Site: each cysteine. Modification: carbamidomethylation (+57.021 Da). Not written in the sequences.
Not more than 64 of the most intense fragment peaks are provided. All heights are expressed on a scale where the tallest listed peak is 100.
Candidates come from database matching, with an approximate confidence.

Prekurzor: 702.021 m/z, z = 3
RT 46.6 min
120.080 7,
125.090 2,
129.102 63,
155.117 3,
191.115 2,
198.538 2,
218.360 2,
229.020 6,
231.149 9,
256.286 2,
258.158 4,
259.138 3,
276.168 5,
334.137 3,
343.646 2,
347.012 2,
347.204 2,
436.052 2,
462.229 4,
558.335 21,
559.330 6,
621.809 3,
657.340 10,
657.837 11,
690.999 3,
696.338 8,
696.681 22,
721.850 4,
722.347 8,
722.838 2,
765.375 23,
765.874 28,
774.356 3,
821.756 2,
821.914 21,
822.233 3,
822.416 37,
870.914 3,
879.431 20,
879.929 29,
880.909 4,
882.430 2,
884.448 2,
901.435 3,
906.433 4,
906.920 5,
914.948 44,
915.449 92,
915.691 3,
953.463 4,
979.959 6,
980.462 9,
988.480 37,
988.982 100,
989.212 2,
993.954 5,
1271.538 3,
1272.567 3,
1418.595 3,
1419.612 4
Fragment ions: 558.335 -> y5 | 901.435 -> y8 | 621.809 -> y11^2+ | 657.340 -> y12^2+ | 721.850 -> y13^2+ | 765.375 -> y14^2+ | 821.914 -> y15^2+ | 879.431 -> y16^2+ | 914.948 -> y17^2+ | 988.480 -> y18^2+ | 276.168 -> b2 | 347.204 -> b3 | 462.229 -> b4 | 870.914 -> y16-NH3^2+ | 906.433 -> y17-NH3^2+ | 979.959 -> y18-NH3^2+ | 258.158 -> b2-H2O | 774.356 -> b7-NH3 | 915.449 -> b9-H2O | 696.338 -> prec-NH3^3+ | 334.137 -> int FAD | 120.080 -> Imm-F | 657.837 -> y12^2+ 13C | 765.874 -> y14^2+ 13C | 822.416 -> y15^2+ 13C | 879.929 -> y16^2+ 13C | 980.462 -> y18-NH3^2+ 13C
Leading candidate: KFADLSEAANRNNDALRQA 99%
PTMs: none | Molecular formula: C87H142N30O31 | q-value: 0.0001 | Protein: Vimentin (VIM, P08670) | Position in protein: 294-312 | Species: Homo sapiens | Precursor neutral mass: 2103.041 Da | Order not shown by the fragments: A9-R11, N12-D14, A15-A19

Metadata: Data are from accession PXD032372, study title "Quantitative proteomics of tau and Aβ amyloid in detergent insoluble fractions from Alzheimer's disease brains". Species sampled: Homo sapiens. Experimental condition: material: frontal cortex; clinical group: Alzheimer's disease. The digest was prepared with Lys-N. How were the spectra acquired? On Orbitrap Eclipse, using HCD.